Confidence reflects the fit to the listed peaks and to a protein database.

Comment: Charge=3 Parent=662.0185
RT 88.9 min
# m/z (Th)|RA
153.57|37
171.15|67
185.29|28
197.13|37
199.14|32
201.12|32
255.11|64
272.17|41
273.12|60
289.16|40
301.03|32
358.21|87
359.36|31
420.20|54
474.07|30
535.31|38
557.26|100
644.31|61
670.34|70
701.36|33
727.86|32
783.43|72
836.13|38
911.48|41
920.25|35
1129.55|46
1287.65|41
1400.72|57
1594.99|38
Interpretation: AGSGIVVLSASMQLLHMNR (99%)
Modifications: none
Formula: C84H146N26O25S2
Explained intensity: 61%
Protein match: HTH luxR-type domain-containing protein (NITMOv2_3419, A0A0K2GFT1)
Position in protein: 19-37
Matched peaks: 171.15 (internal VV-CO); 199.14 (internal VV); 201.12 (internal LS); 255.11 (b4-H2O); 273.12 (b4); 289.16 (y2); 420.20 (y3); 557.26 (y4); 644.31 (y11²⁺); 670.34 (y5); 783.43 (y6); 911.48 (y7); 1129.55 (y9); 1287.65 (y11); 1400.72 (y12)

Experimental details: Source species: Nitrospira moscoviensis. Recorded for this sample: run type: fraction series; strain: M-1; genome: NZ_CP011801.1; material: cells; medium: NOB mineral salts medium with nitrite; setting: membrane bioreactor, steady state; extract: soluble protein fraction, high pH reversed-phase fractionated; fraction: high pH fraction 2. Protease: trypsin. Instrument = Q Exactive.